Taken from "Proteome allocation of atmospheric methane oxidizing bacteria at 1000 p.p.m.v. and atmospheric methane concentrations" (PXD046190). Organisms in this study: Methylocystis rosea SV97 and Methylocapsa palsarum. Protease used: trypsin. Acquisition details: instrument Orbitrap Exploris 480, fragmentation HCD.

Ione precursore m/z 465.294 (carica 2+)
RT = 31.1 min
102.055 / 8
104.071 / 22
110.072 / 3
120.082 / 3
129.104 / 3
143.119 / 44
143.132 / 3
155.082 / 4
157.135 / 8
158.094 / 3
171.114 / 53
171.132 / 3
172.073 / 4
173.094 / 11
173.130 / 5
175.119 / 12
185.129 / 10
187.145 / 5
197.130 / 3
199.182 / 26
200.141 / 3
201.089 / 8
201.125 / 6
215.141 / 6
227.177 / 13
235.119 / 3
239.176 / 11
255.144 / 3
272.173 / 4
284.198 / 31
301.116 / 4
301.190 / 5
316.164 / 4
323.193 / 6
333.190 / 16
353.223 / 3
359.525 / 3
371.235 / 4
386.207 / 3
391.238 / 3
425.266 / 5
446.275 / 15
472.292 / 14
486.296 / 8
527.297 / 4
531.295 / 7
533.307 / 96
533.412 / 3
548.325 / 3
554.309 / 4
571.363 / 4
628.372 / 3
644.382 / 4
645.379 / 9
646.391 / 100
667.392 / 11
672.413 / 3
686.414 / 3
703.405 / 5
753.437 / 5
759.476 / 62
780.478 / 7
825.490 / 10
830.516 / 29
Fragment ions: y6+ at 646.391 | y5+ at 533.307 | y7+ at 759.476 | b2+ at 171.114 | a2+ at 143.119 | b3+ at 284.198 | y8+ at 830.516 | internal IL-CO at 199.182 | y3+ at 333.190 | y4+ at 446.275 | internal IL at 227.177 | y1+ at 175.119 | internal AI at 185.129 | internal AI-CO at 157.135 | internal LS at 201.125 | internal LS-CO at 173.130 | y7-H2O++ at 371.235 | y3-NH3+ at 316.164 | y1-NH3+ at 158.094
Best candidate: VAILSLGTR (near certain)
PTMs: none; Calculated mass: 928.5706 Da; Explained intensity: 68%; Backbone bonds with an ion: 7 of 8; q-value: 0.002